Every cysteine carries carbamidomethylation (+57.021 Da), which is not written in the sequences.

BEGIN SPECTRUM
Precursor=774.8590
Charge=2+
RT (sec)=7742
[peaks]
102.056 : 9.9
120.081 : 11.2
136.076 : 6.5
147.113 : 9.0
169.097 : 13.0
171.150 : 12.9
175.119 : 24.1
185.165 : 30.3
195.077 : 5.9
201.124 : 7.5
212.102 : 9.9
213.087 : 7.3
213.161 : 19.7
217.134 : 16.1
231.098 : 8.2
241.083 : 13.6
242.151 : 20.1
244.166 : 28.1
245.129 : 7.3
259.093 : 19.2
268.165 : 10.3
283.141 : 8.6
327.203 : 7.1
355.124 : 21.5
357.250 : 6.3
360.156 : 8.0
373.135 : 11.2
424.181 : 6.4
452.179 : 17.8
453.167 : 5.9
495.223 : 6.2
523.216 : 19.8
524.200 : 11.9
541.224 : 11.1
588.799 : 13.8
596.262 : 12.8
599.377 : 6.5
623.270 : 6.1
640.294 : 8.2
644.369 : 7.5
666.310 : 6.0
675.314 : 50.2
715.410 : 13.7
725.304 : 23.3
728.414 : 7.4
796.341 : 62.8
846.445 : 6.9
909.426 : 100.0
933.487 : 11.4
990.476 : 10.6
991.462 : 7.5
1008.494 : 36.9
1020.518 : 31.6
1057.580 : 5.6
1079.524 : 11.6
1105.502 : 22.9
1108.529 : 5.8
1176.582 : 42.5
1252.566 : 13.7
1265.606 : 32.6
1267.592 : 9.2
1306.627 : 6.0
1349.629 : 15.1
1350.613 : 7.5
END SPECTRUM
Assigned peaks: y1 +R = 175.119, y4 +NCF = 596.262, y5 +E = 725.304, y6 +A = 796.341, y7 +L = 909.426, y8 +V = 1008.494, y9 +A = 1079.524, y10 +P = 1176.582, y10 2+ = 588.799, b2 +EE = 259.093, b3 +N = 373.135, b5 +PA = 541.224, b6 +V = 640.294, y8-H2O = 990.476, y8-NH3 = 991.462, b2-H2O = 241.083, b3-H2O = 355.124, b4-H2O = 452.179, b5-H2O = 523.216, b5-NH3 = 524.200, b6-NH3 = 623.270, a1 = 102.056, a2 = 231.098, PA internal = 169.097, VL-CO internal = 185.165, NP internal = 212.102, VL internal = 213.161, PAV internal = 268.165, NPA internal = 283.141, imm F = 120.081
Leading candidate: EENPAVLAENCFR
Estimated confidence: almost certain
Mods: only the fixed ones | Formula: C65H101N19O23S | Error: -0.3 ppm | Bond coverage: 9 of 12 | Measured neutral mass: 1547.703 Da

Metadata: The material is from Homo sapiens. Sample conditions: method: Q Exactive, LC-MS/MS. Digestion enzyme: trypsin. Fragmentation was done with HCD.